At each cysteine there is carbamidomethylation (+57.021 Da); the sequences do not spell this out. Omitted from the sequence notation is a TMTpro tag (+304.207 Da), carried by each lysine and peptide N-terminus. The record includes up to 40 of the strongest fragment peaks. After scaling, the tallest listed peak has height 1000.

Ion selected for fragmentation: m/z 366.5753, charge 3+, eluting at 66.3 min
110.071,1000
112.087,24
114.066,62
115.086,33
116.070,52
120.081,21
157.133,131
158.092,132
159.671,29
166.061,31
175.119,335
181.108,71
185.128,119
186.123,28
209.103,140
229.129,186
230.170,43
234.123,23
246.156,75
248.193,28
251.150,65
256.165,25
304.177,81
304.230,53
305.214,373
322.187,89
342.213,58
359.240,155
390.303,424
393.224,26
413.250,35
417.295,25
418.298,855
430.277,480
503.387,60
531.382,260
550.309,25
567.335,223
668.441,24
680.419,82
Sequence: LLHALAR
P(correct): 0.99
Molecular formula: C44[13C]7H89N13[15N]2O11 | Calculated mass: 1096.7042 Da | Error: -0.1 ppm | Backbone bonds with an ion: 6 of 6 | Protein match: Transportin-3 (Tnpo3, Q6P2B1) | Location: 372-378 | Organism: Mus musculus | Observed mass: 1096.704 Da | Order not fixed by the main ion series: none
Peak labels:
110.071,1000 (imm. H)
112.087,24 (imm. R-NH3)
114.066,62 (n/a)
115.086,33 (n/a)
116.070,52 (n/a)
120.081,21 (n/a)
157.133,131 (int(AL-CO))
158.092,132 (y(1)-NH3)
159.671,29 (n/a)
166.061,31 (n/a)
175.119,335 (y(1))
181.108,71 (int(HA-CO))
185.128,119 (int(AL))
186.123,28 (n/a)
209.103,140 (int(HA))
229.129,186 (y(2)-NH3)
230.170,43 (n/a)
234.123,23 (n/a)
246.156,75 (y(2))
248.193,28 (n/a)
251.150,65 (int(LH))
256.165,25 (int(ALA))
304.177,81 (n/a)
304.230,53 (n/a)
305.214,373 (whole tag)
322.187,89 (int(LHA))
342.213,58 (y(3)-NH3)
359.240,155 (y(3))
390.303,424 (a(1))
393.224,26 (int(HALA))
413.250,35 (y(4)-NH3)
417.295,25 (n/a)
418.298,855 (b(1))
430.277,480 (y(4))
503.387,60 (a(2))
531.382,260 (b(2))
550.309,25 (y(5)-NH3)
567.335,223 (y(5))
668.441,24 (b(3))
680.419,82 (y(6))

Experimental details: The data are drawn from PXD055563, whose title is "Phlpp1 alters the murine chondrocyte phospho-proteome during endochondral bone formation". The sample was sourced from Mus musculus. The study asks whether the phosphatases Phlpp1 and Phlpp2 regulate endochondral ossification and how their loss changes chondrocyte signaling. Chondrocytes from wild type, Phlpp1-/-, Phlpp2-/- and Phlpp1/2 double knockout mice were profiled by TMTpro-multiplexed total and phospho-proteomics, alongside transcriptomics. The enzyme used for digestion was trypsin. The instrument was Orbitrap Fusion Lumos.